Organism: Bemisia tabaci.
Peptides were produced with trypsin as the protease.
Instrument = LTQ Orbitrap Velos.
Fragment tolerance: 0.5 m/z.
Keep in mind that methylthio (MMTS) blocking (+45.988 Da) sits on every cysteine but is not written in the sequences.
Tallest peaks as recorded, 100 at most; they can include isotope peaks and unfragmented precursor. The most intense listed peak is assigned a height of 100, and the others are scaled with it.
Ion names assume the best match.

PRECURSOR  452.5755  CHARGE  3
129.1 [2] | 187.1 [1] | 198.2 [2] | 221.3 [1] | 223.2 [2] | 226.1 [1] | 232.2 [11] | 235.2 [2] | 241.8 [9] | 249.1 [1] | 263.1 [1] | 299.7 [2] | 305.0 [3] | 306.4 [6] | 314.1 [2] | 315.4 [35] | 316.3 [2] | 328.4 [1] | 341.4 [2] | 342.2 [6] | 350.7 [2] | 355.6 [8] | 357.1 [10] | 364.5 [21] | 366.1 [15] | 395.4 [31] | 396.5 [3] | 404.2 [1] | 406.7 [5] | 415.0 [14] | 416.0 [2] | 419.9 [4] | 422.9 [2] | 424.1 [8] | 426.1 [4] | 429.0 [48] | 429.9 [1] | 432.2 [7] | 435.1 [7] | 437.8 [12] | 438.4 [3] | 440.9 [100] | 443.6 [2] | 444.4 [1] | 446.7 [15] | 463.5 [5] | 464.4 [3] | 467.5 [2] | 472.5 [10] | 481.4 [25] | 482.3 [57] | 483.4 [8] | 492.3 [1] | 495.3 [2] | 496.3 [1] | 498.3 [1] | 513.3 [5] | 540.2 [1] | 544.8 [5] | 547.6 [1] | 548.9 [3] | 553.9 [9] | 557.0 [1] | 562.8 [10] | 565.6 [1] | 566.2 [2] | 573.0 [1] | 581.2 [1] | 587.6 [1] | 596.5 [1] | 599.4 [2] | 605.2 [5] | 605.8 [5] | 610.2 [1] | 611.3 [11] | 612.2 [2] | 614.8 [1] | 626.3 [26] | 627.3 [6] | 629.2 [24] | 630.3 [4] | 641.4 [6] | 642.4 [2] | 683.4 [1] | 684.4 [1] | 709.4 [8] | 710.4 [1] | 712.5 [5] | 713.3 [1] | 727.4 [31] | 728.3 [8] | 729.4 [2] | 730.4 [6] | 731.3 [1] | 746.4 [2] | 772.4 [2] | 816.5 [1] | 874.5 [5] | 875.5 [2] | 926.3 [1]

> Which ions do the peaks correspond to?
232.2 is y2, 395.4 is y3, 482.3 is y4, 241.8 is y4++, 629.2 is y5, 315.4 is y5++, 730.4 is y6, 366.1 is y6++, 513.3 is b4, 626.3 is b5, 727.4 is b6, 364.5 is b6++, 874.5 is b7, 437.8 is b7++, 481.4 is b8++, 562.8 is b9++, 611.3 is y5-H2O, 709.4 is b6-H2O, 429.0 is b7-H2O++, 553.9 is b9-H2O++, 472.5 is b8-H2O++ or y8++, 446.7 is precursor-H2O+++, 396.5 is y3 isotope, 483.4 is y4 isotope, 612.2 is y5-H2O isotope, 627.3 is b5 isotope, 630.3 is y5 isotope, 710.4 is b6-H2O isotope, 728.3 is b6 isotope, 731.3 is y6 isotope, 875.5 is b7 isotope

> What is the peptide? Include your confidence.
  KPWTLTFSYGR | 99%

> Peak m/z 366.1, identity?
The ion at m/z 366.1 is y6++, corresponding to the last 6 residues (TFSYGR), charge 2+.

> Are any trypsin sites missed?
The peptide contains none.